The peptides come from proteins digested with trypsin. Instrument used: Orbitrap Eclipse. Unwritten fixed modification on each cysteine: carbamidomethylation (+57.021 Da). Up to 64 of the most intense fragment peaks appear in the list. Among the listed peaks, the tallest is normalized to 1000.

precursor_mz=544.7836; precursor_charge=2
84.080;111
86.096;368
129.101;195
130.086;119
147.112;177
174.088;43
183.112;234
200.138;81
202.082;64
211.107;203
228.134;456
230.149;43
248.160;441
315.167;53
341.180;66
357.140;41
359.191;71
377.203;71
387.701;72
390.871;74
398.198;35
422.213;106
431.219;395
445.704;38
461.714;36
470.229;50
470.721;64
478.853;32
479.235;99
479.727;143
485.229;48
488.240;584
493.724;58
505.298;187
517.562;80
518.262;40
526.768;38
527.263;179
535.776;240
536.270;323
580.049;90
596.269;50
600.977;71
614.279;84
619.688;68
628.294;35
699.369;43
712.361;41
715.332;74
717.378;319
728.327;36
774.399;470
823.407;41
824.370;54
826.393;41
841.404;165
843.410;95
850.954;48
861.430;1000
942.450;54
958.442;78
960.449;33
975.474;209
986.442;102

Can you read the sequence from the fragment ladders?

Neutral mass 1087.553 Da (precursor m/z 544.7836, 2+).

With water plus a proton (19.018) as the starting point, the y ladder from the C-terminus reads:
y1 147.112: +128.094 = K
y2 248.160: +101.048 = T
y3 377.203: +129.043 = E
y4 505.298: +128.095 = K
y6 717.378: +212.080 = tentatively D + P, order unknown
y7 774.399: +57.021 = G
y8 861.430: +87.031 = S
y9 975.474: +114.044 = N
Gap from the last y ion to MH+: 113.09 = L/I

We read the b series from the N-terminus, starting from a proton (1.007):
b2 228.134: +227.127 = tentatively A + R, or L/I + N, or Q + V, order unknown
b3 315.167: +87.033 = S
b 712.361: +397.194 = unidentified residues
b 841.404: +129.043 = E
b 942.450: +101.046 = T
Spacing between the final b ion and MH+ minus water: 128.10 = K

Partial sequence: LNSG(212.080 Da)KETK. Each L may be isoleucine.

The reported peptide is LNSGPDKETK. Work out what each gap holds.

PD weighs 212.080, for the gap of 212.080.
Calculated mass 1087.551 Da; observed 1087.553 Da.

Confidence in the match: 0.99
Matched peaks: 84.08 imm K-NH3, 86.10 imm L/I, 129.10 y1-H2O, 130.09 y1-NH3, 147.11 y1, 174.09 internal NS-CO, 200.14 a2, 202.08 internal NS, 211.11 b2-NH3, 228.13 b2, 230.15 y2-H2O, 248.16 y2, 315.17 b3, 341.18 internal PDK, 357.14 internal SGPD, 359.19 y6++, 377.20 y3, 387.70 y7++, 422.21 y8-H2O++, 431.22 y8++, 479.24 y9-H2O++, 479.73 y9-NH3++, 488.24 y9++, 505.30 y4, 535.78 parent-H2O++, 536.27 parent-NH3++, 699.37 y6-H2O, 712.36 b7, 717.38 y6, 774.40 y7, 824.37 b8-NH3, 841.40 b8, 861.43 y8, 942.45 b9, 958.44 y9-NH3, 975.47 y9